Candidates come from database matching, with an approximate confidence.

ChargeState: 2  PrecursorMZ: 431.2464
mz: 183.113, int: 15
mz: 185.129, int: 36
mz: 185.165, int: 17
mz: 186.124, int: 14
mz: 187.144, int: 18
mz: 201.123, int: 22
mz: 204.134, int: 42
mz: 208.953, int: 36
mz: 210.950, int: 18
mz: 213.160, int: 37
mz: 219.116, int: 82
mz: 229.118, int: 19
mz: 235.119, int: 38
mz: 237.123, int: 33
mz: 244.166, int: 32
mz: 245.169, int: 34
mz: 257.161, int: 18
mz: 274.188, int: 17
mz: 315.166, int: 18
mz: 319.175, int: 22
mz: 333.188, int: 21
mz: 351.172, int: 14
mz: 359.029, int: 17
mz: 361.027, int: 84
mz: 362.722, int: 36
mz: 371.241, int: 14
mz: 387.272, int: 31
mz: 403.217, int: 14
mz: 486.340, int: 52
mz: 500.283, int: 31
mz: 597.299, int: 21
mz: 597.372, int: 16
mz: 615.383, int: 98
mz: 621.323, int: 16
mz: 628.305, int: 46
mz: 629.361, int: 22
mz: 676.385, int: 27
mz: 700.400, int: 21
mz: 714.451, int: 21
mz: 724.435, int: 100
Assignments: 183.113 = b2-CH4SO, 219.116 = a2, 257.161 = y2-NH3, 274.188 = y2, 387.272 = y3, 486.340 = y4, 597.372 = y5-H2O, 615.383 = y5, 714.451 = y6
Sequence: M[+15.9949]VEVLVR
Posterior probability: 0.99
PTMs: oxidation on M1; Chemical formula: C37H68N10O11S; Mass error: -0.8 ppm; Explained intensity: 28%; Bonds covered: 5 of 6; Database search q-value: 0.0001; Protein match: Alanine--tRNA ligase (alaS, Q8KG04); Location: 327-333; Precursor neutral mass: 860.478 Da

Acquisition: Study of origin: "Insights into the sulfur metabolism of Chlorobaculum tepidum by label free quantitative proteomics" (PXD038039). Species sampled: Chlorobaculum tepidum TLS. The sample: material: whole cell lysate; time: 40 hours post incubation. The proteins were cleaved with trypsin. Peptides were fragmented with HCD.